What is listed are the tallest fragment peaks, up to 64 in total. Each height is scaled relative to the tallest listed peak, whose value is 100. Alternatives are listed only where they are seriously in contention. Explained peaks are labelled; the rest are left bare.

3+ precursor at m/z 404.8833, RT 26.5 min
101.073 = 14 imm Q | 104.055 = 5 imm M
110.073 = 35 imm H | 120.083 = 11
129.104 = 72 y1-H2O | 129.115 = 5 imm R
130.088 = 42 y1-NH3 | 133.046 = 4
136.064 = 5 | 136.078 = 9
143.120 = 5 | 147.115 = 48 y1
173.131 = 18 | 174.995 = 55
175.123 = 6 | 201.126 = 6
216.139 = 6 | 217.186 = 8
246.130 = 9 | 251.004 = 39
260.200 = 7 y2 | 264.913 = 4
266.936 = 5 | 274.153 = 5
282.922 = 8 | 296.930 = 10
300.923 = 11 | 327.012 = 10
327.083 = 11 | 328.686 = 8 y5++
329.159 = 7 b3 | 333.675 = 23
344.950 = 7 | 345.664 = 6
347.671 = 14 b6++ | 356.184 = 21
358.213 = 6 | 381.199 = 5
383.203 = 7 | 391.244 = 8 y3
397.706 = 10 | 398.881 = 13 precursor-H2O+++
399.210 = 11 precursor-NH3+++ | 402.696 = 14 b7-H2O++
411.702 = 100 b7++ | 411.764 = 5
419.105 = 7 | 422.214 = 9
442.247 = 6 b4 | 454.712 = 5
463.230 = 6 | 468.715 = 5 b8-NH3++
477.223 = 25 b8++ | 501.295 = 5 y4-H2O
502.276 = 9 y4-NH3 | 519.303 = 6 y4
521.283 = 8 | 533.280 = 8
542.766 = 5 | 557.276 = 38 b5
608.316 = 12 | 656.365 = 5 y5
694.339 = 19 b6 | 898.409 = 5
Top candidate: GRDIDHQMIK
Confidence: 99%
Modifications: none
Molecular formula: C50H85N17O16S
Backbone bonds with an ion: 7 of 9
Precursor neutral mass: 1211.628 Da

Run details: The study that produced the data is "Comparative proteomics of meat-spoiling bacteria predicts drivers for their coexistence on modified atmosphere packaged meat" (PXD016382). Recorded for this sample: material: bacterial cells; medium: meat simulation medium; time: exponential growth phase. Digested with trypsin. Instrument: Q Exactive HF-X (fragmentation by HCD).